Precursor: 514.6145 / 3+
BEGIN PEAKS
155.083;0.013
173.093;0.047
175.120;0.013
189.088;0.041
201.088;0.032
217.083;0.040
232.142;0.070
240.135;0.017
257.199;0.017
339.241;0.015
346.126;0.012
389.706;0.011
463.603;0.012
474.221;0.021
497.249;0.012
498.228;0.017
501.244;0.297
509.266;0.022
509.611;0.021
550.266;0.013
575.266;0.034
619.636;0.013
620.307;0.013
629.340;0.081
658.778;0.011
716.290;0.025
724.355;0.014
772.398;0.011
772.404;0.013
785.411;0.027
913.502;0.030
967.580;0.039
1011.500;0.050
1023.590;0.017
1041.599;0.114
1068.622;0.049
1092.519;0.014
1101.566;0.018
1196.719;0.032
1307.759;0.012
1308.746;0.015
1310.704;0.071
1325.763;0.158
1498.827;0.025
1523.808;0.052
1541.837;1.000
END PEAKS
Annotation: internal PG 155.083, y1 175.120, a2 189.088, b2 217.083, y2 232.142, internal KK 257.199, internal PIK 339.241, b3 346.126, b4 474.221, y5 501.244, b5 575.266, y6 629.340, b7 785.411, b8 913.502, y9 967.580, b9-H2O 1023.590, b9 1041.599, y10 1068.622, y11 1196.719, y12-H2O 1307.759, y12-NH3 1308.746, b12 1310.704, y12 1325.763, parent 1541.837
Possible sequences:
#1 SEEKTPIKKPGDGR	99%
Molecular formula: C65H112N20O23
Error: +0.5 ppm
Explained intensity: 83%
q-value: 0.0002
Neutral mass: 1540.822 Da
Order not shown by the fragments: S1-E2, P6-I7, P10-D12

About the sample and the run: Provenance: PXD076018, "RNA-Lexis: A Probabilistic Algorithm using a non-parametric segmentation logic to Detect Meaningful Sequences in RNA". Source organism: Homo sapiens. Proteolysis: trypsin. Note that the instrument was Orbitrap Exploris 480. Note that fragments of known charge are reported as if singly charged.